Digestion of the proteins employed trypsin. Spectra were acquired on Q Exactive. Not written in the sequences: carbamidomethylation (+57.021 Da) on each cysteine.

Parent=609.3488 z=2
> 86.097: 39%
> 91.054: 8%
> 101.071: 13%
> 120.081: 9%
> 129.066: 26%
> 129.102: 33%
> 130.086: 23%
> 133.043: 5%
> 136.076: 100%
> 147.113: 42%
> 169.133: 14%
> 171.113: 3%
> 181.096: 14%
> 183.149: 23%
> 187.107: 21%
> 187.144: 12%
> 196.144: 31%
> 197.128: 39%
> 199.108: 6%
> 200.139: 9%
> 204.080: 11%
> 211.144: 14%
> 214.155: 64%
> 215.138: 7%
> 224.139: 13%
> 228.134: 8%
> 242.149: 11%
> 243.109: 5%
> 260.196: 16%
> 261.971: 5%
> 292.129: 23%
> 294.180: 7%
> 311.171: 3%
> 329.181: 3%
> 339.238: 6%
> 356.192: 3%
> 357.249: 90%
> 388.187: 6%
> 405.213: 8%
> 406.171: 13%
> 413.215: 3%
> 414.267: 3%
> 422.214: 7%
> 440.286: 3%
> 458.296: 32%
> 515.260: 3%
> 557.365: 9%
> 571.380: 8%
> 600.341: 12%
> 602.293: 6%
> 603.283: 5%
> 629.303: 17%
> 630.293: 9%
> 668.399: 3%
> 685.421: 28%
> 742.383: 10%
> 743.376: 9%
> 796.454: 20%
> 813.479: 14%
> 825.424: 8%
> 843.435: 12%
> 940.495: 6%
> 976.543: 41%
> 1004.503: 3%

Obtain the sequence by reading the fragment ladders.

The neutral mass calculated from the precursor m/z 609.3488 and charge 2+ is 1216.683 Da.

y series read C-terminus first; origin at water plus a proton (19.018):
y1 147.113: +128.095 = K
y2 260.196: +113.083 = L/I
y3 357.249: +97.053 = P
y4 458.296: +101.047 = T
y5 571.380: +113.084 = L/I
y6 685.421: +114.041 = N
y7 813.479: +128.058 = Q
y8 976.543: +163.064 = Y
MH+ minus the last y ion: 241.15 = a gap, perhaps L/I + Q

The b series goes from the N-terminus, and its starting value is a proton (1.007):
b2 242.149: +241.142 = a gap, perhaps L/I + Q
b3 405.213: +163.064 = Y

Reading, N- to C-terminus: (241.142 Da)YQNLTPLK (unresolved stretches are given as masses). L is written for L/I.

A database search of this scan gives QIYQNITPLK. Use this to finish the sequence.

241.142: QI, 241.143 by calculation
Total: 1216.682 Da calculated, 1216.683 Da from the precursor.

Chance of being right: 0.99
Peak annotations:
86.097: L/I immonium
101.071: a1
129.102: y1-H2O
130.086: y1-NH3
136.076: Y immonium
147.113: y1
171.113: int TP-CO
181.096: int TP-H2O
183.149: int PL-CO
187.144: int IT-CO
197.128: int IT-H2O
199.108: int TP
200.139: int NI-CO
211.144: int PL
214.155: a2
215.138: int IT
224.139: b2-H2O
228.134: int NI
242.149: b2
243.109: int QN
260.196: y2
292.129: int YQ
311.171: int NIT-H2O
329.181: int NIT
339.238: y3-H2O
356.192: int QNI
357.249: y3
388.187: b3-NH3
405.213: b3
406.171: int YQN
440.286: y4-H2O
458.296: y4
515.260: b4-H2O
571.380: y5
600.341: prec-H2O 2+
629.303: b5-H2O
630.293: b5-NH3
668.399: y6-NH3
685.421: y6
742.383: b6-H2O
743.376: b6-NH3
796.454: y7-NH3
813.479: y7
843.435: b7-H2O
976.543: y8